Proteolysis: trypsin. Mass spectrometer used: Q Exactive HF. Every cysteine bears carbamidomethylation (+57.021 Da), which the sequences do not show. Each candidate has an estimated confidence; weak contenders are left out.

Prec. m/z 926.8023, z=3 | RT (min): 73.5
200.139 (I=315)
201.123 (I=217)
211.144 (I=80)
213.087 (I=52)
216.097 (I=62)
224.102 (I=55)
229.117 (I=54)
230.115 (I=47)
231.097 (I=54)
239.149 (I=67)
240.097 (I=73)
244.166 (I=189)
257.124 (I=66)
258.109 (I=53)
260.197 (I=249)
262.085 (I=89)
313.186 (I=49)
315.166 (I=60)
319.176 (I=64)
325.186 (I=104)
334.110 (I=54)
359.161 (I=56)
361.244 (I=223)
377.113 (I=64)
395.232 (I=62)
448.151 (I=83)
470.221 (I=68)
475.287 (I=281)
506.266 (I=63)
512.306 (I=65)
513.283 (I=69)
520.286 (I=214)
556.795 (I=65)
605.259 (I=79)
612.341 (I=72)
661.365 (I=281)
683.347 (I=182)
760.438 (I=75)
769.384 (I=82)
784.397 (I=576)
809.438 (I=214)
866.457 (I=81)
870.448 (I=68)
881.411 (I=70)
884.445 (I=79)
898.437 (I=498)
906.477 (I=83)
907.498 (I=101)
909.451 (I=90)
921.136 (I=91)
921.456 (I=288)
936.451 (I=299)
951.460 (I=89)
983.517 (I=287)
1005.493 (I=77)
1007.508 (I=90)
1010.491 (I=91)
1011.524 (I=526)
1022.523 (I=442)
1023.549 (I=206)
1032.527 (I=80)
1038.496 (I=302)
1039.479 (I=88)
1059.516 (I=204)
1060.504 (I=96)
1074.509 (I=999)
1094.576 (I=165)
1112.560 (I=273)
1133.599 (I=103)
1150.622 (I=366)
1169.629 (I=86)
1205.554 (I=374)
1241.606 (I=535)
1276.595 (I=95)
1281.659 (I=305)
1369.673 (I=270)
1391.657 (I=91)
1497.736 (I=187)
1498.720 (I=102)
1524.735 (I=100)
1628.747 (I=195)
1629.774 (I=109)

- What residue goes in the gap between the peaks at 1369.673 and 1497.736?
  The interval measures 128.063 and matches glutamine (Q), residue mass 128.059.

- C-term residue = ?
  It is lysine (K).

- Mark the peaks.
  y2 +LK at 260.20, y3 +T at 361.24, y4 +N at 475.29, y5 +W at 661.37, y6 +V at 760.44, y7 +F at 907.50, y8 +D at 1022.52, y9 +K at 1150.62, y10 +M at 1281.66, y12++ +QQ at 769.38, y14++ +TE at 884.45, b4 at 513.28, b5 +V at 612.34, b7 +GD at 784.40, b8 +N at 898.44, b9 +I at 1011.52, b9++ at 506.27, b10 +T at 1112.56, b10++ at 556.80, b11 +E at 1241.61, b12 +Q at 1369.67, b13 +Q at 1497.74, b14 +M at 1628.75, b16++ +KD at 936.45, b18++ +FV at 1059.52, y8-NH3 at 1005.49, y9-NH3 at 1133.60, b2-NH3 at 239.15, b8-NH3 at 881.41, b10-H2O at 1094.58, a8 at 870.45, parent-NH3+++ at 921.14, TE-H2O internal at 213.09, NT internal at 216.10, EQ-CO internal at 230.12, TE internal at 231.10, EQ-H2O internal at 240.10, QQ internal at 257.12, EQ internal at 258.11

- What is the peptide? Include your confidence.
  VREQVGDNITEQQMKDFVWNTLK
Probability: 99%

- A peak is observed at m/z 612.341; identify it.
  The ion b5 gives the peak at m/z 612.341; it corresponds to the first 5 residues (VREQV), charge 1+.

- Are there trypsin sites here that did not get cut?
  Total missed: 2 (after R2 and K15).